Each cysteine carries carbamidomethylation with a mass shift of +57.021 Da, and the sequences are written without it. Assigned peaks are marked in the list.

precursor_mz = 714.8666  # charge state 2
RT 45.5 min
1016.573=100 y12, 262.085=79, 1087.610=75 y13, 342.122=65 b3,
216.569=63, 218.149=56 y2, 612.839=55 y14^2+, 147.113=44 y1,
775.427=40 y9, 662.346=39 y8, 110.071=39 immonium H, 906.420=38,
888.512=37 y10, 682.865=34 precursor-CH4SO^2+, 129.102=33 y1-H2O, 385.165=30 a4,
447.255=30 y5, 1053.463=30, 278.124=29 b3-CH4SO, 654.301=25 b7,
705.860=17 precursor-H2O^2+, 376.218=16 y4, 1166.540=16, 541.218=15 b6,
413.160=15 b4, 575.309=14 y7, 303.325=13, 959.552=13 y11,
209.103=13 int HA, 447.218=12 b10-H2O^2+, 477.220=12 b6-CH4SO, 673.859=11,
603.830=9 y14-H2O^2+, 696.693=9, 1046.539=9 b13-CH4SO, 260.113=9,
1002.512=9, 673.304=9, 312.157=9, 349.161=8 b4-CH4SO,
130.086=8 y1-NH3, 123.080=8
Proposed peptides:
#1 M[+15.9949]GHAGAIISGAAGTAK [near certain]
Mods: oxidation on M1
Theoretical neutral mass: 1427.7191 Da
Error: -0.3 ppm
Bonds covered: 12 of 15
Stretches of unproven order: M1-G2, G10-A11, G13-T14

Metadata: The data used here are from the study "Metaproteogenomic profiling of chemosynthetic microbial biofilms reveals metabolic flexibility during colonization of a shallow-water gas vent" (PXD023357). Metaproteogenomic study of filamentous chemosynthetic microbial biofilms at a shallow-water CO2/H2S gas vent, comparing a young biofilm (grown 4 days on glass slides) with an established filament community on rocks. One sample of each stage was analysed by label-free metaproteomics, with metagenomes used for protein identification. Experimental condition: organism: microbial mat metagenome (Epsilon- and Gammaproteobacteria); material: filamentous microbial biofilm; setting: shallow-water marine gas vent, about 3 m depth; extract: total protein, Laemmli buffer and urea, in-gel trypsin digest; method: label-free nanoLC-MS/MS, C18, Q Exactive HF, data-dependent acquisition. Digestion: trypsin.